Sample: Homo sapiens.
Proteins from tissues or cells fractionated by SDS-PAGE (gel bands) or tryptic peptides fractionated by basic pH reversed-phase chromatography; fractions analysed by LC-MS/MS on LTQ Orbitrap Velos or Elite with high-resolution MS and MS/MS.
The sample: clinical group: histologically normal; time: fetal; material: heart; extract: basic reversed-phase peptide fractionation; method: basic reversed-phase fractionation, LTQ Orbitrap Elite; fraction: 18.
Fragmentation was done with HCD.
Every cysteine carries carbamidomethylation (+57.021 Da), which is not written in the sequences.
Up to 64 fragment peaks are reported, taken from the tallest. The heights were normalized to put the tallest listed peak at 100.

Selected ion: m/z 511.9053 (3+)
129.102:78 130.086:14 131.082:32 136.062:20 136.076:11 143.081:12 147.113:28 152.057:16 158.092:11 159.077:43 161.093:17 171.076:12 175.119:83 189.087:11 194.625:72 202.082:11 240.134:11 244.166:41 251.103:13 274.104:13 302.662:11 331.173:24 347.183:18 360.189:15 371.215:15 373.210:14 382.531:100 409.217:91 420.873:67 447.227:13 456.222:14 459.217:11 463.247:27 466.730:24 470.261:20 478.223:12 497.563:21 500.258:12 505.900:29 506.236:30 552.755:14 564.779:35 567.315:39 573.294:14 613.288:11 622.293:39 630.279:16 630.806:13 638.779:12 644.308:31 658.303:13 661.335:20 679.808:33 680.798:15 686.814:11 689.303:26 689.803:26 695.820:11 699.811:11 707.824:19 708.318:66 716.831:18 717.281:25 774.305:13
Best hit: TGDDGRDGVGSEGRR
Reliability: 0.99
Modifications: none
Chemical formula: C57H96N24O26
Calculated mass: 1532.6928 Da
Precursor error: +0.9 ppm
Explained intensity: 55%
Bonds covered: 11 of 14
Taxon: Homo sapiens
Peak annotations: y1 at 175.119 | y3^2 at 194.625 | y5^2 at 302.662 | y6 at 661.335 | y6^2 at 331.173 | y8^2 at 409.217 | y9^2 at 466.730 | y11^2 at 573.294 | y12^2 at 630.806 | y12^3 at 420.873 | y13^3 at 459.217 | y14^2 at 716.831 | y14^3 at 478.223 | b2 at 159.077 | b3 at 274.104 | b7 at 717.281 | b8 at 774.305 | y1-NH3 at 158.092 | y3-NH3 at 371.215 | y4-NH3 at 500.258 | y6-NH3 at 644.308 | y11-NH3^2 at 564.779 | y12-NH3^2 at 622.293 | y13-NH3^2 at 679.808 | y14-H2O^2 at 707.824 | y14-NH3^2 at 708.318 | a2 at 131.082 | precursor-H2O^3 at 505.900 | precursor-H2O^3 13C at 506.236